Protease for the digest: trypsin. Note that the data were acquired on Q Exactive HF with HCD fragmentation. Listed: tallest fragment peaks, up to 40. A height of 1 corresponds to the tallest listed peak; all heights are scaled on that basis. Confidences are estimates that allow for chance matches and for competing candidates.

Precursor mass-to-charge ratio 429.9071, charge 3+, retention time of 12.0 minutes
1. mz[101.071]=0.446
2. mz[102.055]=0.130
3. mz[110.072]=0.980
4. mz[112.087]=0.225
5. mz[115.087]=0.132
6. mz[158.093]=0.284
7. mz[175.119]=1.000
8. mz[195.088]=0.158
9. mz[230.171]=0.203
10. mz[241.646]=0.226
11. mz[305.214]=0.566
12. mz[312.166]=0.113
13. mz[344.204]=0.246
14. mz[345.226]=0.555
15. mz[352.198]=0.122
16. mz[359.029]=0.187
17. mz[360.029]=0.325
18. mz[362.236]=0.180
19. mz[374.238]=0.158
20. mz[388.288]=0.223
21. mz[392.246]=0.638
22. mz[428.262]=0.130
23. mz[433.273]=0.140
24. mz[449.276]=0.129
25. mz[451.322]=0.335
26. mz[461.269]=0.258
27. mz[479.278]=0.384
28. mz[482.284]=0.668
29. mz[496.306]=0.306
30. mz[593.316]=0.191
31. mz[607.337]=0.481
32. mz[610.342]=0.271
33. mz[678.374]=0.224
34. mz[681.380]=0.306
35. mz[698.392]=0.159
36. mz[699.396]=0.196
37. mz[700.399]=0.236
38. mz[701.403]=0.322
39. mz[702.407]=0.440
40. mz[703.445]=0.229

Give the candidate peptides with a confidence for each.
(+304.21)-SSQAQHGLR
Reliability: firm

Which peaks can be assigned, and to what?
m/z 175.119: y1
m/z 110.072: immonium H
m/z 482.284: y4
m/z 392.246: b1
m/z 305.214: intact tag
m/z 345.226: y3
m/z 607.337: b3
m/z 101.071: immonium Q
m/z 479.278: b2
m/z 681.380: y6
m/z 158.093: y1-NH3
m/z 610.342: y5
m/z 461.269: b2-H2O
m/z 241.646: y4(2+)
m/z 112.087: immonium R-NH3
m/z 678.374: b4
m/z 593.316: y5-NH3
m/z 195.088: int HG